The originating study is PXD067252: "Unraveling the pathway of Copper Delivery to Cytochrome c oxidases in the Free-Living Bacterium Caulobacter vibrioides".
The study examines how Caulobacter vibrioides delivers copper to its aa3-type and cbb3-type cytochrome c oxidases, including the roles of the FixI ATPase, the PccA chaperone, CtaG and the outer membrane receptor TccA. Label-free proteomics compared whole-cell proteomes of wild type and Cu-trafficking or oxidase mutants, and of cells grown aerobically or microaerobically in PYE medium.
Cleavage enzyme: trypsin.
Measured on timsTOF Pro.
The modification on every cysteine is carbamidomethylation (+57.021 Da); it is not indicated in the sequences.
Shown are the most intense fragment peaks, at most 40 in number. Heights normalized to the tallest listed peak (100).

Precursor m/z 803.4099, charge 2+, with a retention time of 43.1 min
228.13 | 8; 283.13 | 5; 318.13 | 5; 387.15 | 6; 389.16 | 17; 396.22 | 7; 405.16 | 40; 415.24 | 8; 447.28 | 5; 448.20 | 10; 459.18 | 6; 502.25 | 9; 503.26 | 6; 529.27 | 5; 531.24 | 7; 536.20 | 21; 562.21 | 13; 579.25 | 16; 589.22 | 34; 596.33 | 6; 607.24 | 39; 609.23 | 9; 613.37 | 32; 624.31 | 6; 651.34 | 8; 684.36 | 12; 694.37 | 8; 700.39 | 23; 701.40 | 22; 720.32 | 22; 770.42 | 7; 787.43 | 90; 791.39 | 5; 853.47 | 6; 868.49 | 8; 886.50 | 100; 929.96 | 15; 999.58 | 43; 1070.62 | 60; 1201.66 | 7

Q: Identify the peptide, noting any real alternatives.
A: SMWMAIVSSPANLAK, 99%

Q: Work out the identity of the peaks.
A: int NL = 228.13 | int MW = 318.13 | b3-H2O = 387.15 | int WMA = 389.16 | int PANL = 396.22 | b3 = 405.16 | int MAIV = 415.24 | int WMAI = 502.25 | b4 = 536.20 | a5 = 579.25 | b5-H2O = 589.22 | b5 = 607.24 | y6 = 613.37 | y13^2+ = 694.37 | y7 = 700.39 | b6 = 720.32 | y8 = 787.43 | y9-H2O = 868.49 | y9 = 886.50 | y10 = 999.58 | y11 = 1070.62 | y12 = 1201.66

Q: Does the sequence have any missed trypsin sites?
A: Count: 0.

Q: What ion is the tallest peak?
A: The peak at m/z 886.50 is y9: the last 9 residues (VSSPANLAK), charge 1+.

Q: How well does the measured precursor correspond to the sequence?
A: Calculated m/z 803.4100 implies an error of -0.1 ppm.

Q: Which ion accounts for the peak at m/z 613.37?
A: You are looking at y6 at m/z 613.37, which corresponds to the last 6 residues (PANLAK), charge 1+.